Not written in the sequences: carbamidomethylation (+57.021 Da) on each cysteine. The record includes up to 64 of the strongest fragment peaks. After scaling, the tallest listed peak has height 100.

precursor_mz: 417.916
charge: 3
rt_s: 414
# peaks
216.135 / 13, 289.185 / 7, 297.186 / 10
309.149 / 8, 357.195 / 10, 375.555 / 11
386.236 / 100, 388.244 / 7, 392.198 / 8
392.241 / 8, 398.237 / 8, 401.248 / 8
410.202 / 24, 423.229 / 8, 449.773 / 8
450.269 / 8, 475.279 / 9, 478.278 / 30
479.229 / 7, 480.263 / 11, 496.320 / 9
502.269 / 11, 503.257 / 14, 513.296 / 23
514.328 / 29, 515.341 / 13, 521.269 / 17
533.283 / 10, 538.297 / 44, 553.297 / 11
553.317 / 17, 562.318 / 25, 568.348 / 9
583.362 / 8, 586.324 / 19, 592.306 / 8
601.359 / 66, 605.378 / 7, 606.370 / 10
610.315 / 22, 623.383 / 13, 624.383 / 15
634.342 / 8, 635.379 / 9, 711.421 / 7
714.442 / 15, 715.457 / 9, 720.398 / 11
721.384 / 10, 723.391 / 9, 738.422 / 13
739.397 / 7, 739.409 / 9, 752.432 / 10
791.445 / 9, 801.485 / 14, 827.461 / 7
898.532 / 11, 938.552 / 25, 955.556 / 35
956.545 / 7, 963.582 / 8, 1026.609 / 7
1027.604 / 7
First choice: KPAGPSISKPAAK (confident, 99%)
Modified residues: none
Formula: C56H98N16O16
Share of listed intensity explained: 60%
Cleavages seen: 11 of 12
Protein's organism: Homo sapiens
Stretches of unproven order: none
Assignments: 216.14 (int SK) | 289.19 (y(3)) | 297.19 (b(3)) | 386.24 (y(4)) | 392.24 (y(8)-H2O²⁺) | 401.25 (y(8)²⁺) | 410.20 (int PAGPS) | 449.77 (y(9)²⁺) | 478.28 (y(10)²⁺) | 513.30 (int PSISK) | 514.33 (y(5)) | 521.27 (b(6)-NH3) | 538.30 (b(6)) | 553.32 (b(12)²⁺) | 562.32 (y(12)²⁺) | 583.36 (y(6)-H2O) | 601.36 (y(6)) | 634.34 (b(7)-NH3) | 714.44 (y(7)) | 720.40 (b(8)-H2O) | 721.38 (b(8)-NH3) | 738.42 (b(8)) | 801.49 (y(8)) | 898.53 (y(9)) | 955.56 (y(10)) | 1026.61 (y(11)) | 1027.60 (y(11) M+1)

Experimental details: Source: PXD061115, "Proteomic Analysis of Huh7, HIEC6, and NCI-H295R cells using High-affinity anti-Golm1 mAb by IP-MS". Sample origin: Homo sapiens. Sample details: strain: NCI-H295R; treatment: control IgG pull-down; extract: immunoprecipitation. Protein digestion was performed with trypsin. MS instrument: Bruker Daltonics timsTOF series.